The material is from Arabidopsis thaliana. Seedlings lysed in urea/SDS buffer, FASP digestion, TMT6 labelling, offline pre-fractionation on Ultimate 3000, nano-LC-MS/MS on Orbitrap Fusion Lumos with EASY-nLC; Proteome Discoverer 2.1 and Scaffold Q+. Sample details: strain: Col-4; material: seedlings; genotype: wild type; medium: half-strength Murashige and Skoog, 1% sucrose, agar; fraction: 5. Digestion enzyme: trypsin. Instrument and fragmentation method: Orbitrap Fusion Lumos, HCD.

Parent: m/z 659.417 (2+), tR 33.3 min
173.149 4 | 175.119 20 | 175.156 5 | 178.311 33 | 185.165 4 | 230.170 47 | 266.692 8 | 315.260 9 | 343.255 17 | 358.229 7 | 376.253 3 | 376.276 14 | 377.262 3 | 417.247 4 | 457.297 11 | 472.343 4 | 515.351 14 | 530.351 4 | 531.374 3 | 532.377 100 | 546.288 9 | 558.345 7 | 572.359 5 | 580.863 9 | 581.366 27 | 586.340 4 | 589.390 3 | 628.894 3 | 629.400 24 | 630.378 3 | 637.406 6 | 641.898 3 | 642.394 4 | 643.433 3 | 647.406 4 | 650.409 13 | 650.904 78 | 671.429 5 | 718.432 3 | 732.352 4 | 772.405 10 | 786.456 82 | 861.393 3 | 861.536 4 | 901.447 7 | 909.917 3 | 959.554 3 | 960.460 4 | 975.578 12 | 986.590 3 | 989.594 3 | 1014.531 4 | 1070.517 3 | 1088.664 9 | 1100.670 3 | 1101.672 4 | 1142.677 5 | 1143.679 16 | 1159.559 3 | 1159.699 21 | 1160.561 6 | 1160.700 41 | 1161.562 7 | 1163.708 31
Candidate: (+229.16)-LNTIDK(+229.16)R, probability 98%
Modified residues: a TMT 6/10/11-plex tag on the N-terminus and a TMT 6/10/11-plex tag on K6
Chemical formula: C52[13C]8H106N14[15N]2O16
Backbone bonds with an ion: 6 of 6
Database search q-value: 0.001
Neutral mass: 1316.819 Da
Residues whose order the peaks leave open: none
Peak annotations: 175.119 = y1+, 532.377 = y2+, 647.406 = y3+, 861.536 = y5+, 975.578 = y6+, 343.255 = b1+, 457.297 = b2+, 558.345 = b3+, 671.429 = b4+, 786.456 = b5+, 572.359 = b6++, 515.351 = y2-NH3+, 629.400 = y3-H2O+, 630.378 = y3-NH3+, 315.260 = a1+, 530.351 = a3+, 643.433 = a4+, 650.409 = parent-H2O++, 650.904 = parent-NH3++, 230.170 = whole tag
Likely also present: (+229.16)-QVEADELER [z=2] - 417.247 = y3+, 546.288 = y4+, 586.340 = b3+, 732.352 = y6+, 772.405 = b5+, 861.393 = y7+, 901.447 = b6+, 960.460 = y8+, 1014.531 = b7+